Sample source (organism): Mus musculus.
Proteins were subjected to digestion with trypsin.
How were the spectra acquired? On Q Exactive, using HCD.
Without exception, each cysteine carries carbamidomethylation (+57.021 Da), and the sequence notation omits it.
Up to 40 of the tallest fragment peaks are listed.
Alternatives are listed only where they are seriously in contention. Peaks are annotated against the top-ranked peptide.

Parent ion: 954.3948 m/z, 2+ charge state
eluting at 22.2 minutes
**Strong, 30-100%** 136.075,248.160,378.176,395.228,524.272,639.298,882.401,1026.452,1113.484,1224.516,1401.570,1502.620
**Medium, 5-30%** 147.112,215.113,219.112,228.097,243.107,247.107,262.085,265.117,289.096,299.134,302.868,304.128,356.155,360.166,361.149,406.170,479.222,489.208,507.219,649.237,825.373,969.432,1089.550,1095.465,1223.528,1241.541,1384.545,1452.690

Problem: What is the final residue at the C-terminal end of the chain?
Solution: K (lysine).

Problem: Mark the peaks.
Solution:
* 147.11 = y1
* 248.16 = y2
* 395.23 = y3
* 524.27 = y4
* 639.30 = y5
* 825.37 = y6
* 882.40 = y7
* 969.43 = y8
* 1026.45 = y9
* 1113.48 = y10
* 1241.54 = y11
* 1401.57 = y12
* 1502.62 = y13
* 243.11 = b4
* 406.17 = b5
* 507.22 = b6
* 1095.47 = y10-H2O
* 1223.53 = y11-H2O
* 1224.52 = y11-NH3
* 489.21 = b6-H2O
* 649.24 = b7-H2O
* 215.11 = a4
* 378.18 = a5
* 479.22 = a6
* 247.11 = internal YT-H2O
* 262.09 = internal TC
* 265.12 = internal YT
* 289.10 = internal CQ
* 136.08 = immonium Y

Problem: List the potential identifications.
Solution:
- GAGGYTCQSGSGWDEFTK 99%

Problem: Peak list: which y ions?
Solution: y1, y2, y3, y4, y5, y6, y7, y8, y9, y10, y11, y12 and y13.

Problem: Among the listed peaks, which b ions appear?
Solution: b4, b5 and b6.

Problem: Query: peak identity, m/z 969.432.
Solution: Ion: y8. m/z: 969.432. Corresponds to the last 8 residues (SGWDEFTK), charge 1+.